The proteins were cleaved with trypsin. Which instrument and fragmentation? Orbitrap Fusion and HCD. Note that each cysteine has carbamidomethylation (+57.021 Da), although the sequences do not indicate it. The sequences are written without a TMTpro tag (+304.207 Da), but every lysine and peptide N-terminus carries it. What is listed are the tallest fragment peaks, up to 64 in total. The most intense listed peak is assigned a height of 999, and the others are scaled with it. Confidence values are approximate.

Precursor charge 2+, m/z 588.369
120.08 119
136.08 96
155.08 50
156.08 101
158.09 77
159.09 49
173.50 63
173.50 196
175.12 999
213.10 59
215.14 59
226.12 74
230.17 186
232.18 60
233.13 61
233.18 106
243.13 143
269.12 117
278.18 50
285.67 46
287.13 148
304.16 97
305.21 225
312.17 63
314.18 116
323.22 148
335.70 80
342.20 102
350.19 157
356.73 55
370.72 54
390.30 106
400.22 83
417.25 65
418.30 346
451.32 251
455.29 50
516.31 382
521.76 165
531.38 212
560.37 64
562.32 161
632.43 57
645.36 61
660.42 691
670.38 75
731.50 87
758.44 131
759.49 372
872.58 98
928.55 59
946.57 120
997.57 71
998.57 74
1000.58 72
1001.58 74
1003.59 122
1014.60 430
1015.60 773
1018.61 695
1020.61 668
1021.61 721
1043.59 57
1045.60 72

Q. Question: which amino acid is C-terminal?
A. Arginine (R).

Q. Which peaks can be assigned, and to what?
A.
175.12,y1+ +R
304.16,y2+ +E
417.25,y3+ +I
516.31,y4+ +V
645.36,y5+ +E
758.44,y6+ +L
418.30,b1+ +L
531.38,b2+ +L
660.42,b3+ +E
759.49,b4+ +V
872.58,b5+ +I
158.09,y1-NH3+
287.13,y2-NH3+
400.22,y3-NH3+
370.72,y6-H2O++
390.30,a1+
632.43,a3+
731.50,a4+
342.20,LEV internal
455.29,LEVI internal
305.21,intact tag

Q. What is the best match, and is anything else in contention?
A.
  LLEVIER [very high]